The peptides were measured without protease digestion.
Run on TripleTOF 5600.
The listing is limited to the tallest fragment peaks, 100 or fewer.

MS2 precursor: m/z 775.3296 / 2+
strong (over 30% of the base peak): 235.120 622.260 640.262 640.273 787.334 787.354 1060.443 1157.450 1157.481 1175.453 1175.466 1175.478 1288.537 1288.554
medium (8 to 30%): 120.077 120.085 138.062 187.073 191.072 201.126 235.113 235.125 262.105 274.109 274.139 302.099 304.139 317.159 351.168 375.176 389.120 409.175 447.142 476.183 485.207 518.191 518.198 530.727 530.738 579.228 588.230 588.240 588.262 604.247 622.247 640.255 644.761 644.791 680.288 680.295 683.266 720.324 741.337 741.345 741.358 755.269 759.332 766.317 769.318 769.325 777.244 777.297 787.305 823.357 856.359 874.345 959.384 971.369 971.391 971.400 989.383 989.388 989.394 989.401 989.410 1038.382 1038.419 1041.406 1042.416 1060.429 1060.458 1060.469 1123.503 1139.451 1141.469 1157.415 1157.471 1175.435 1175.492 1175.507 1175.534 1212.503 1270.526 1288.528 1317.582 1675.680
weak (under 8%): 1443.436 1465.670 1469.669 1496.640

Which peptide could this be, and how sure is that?
HPSSSGSFSDADLADG - 0.99

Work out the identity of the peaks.
262.105 y3, 1141.469 y12, 235.120 b2, 409.175 b4, 640.273 b7, 787.334 b8, 989.394 b10, 1060.429 b11, 530.727 b11++, 1175.466 b12, 588.230 b12++, 1288.537 b13, 680.295 b14++, 304.139 b3-H2O, 622.260 b7-H2O, 769.325 b8-H2O, 856.359 b9-H2O, 971.391 b10-H2O, 1042.416 b11-H2O, 1157.450 b12-H2O, 579.228 b12-H2O++, 1270.526 b13-H2O, 766.317 precursor-H2O++, 302.099 int. DAD

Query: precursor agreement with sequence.
Referenced to the computed m/z of 775.3237, the error is +7.6 ppm.